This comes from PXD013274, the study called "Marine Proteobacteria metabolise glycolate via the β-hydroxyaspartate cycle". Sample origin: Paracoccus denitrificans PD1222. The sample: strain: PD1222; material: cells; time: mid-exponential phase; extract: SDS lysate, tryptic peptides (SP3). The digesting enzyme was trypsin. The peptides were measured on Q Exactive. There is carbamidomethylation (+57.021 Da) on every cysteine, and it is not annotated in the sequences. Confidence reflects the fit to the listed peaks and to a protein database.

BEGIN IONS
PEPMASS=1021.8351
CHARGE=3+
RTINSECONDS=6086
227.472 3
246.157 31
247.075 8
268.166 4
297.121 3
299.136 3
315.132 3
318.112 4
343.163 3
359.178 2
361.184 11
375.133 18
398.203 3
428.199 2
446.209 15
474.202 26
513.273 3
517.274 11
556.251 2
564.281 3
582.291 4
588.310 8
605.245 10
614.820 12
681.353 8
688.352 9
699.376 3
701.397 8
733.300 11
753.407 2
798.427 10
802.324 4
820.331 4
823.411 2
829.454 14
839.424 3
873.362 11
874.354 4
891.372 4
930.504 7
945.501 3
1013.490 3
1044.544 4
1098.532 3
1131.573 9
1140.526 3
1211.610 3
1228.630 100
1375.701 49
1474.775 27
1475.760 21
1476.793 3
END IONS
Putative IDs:
1. DMAGVMGASAPAVSGSTVVFPSNTGALAGVDAR (prob. 0.99)
Modified residues: none | Formula: C129H211N37O45S2 | Theoretical neutral mass: 3062.4801 Da | Bonds covered: 20 of 32 | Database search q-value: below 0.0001 | Source protein: Pyrrolo-quinoline quinone (Pden_2426, A1B4R9)
Fragment annotation: [(246.157, "y2"), (247.075, "b2"), (268.166, "internal-PAV"), (299.136, "internal-PSN"), (318.112, "b3"), (343.163, "internal-AGVD"), (359.178, "internal-MAGV"), (361.184, "y3"), (375.133, "b4"), (446.209, "a5"), (474.202, "b5"), (517.274, "y5"), (588.310, "y6"), (605.245, "b6"), (614.820, "y13 2+"), (688.352, "y14 2+"), (701.397, "y7"), (733.300, "b8"), (802.324, "b9-H2O"), (820.331, "b9"), (829.454, "y9"), (873.362, "b10-H2O"), (891.372, "b10"), (930.504, "y10"), (1044.544, "y11"), (1131.573, "y12"), (1140.526, "b13-H2O"), (1211.610, "y13-NH3"), (1228.630, "y13"), (1375.701, "y14"), (1474.775, "y15")]